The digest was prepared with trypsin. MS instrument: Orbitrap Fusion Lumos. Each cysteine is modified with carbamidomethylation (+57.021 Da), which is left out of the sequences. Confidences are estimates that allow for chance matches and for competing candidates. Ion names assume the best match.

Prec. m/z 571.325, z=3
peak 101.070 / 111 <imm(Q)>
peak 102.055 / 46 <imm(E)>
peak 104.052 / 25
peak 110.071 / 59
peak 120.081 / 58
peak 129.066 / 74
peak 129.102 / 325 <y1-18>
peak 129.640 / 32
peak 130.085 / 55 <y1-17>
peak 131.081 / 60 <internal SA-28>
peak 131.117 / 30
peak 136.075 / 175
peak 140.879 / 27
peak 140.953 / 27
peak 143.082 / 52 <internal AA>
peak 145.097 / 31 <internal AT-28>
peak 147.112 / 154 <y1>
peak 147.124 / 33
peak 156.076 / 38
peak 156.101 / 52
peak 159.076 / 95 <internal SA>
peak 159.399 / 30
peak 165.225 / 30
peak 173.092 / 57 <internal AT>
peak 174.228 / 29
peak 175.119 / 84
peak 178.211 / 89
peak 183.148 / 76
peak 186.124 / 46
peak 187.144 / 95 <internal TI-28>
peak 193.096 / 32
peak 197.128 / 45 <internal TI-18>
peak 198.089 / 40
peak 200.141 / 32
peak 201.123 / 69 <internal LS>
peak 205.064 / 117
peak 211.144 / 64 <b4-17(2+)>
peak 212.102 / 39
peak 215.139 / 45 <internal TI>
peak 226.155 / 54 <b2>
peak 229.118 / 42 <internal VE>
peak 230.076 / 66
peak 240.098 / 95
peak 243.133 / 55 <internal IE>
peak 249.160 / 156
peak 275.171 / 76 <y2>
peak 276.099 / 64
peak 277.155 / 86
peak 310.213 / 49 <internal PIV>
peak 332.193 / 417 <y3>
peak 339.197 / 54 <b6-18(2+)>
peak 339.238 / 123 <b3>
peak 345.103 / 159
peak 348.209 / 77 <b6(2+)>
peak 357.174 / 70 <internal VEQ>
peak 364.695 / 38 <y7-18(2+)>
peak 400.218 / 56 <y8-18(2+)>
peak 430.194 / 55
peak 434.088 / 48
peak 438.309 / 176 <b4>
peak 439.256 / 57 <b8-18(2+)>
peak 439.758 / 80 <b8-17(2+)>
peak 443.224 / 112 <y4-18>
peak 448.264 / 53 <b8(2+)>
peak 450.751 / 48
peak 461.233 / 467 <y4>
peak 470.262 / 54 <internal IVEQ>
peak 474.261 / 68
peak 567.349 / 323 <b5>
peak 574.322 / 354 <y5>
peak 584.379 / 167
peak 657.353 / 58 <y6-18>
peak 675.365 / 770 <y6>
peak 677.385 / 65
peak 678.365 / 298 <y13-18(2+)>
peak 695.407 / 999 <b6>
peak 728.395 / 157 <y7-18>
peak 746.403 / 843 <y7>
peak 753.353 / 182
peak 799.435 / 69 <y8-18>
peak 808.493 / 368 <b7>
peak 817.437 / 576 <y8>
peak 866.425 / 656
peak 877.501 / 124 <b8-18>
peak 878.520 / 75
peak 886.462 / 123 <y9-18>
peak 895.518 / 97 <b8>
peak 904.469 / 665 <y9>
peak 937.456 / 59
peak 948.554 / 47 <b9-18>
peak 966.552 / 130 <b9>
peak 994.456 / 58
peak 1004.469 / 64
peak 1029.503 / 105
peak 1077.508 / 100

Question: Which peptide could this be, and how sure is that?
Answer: KPIVEQLSAATIEGQK, probability 99%

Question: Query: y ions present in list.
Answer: y1, y2, y3, y4, y5, y6, y7, y8 and y9.

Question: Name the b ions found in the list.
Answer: b2, b3, b4, b5, b6, b7, b8 and b9.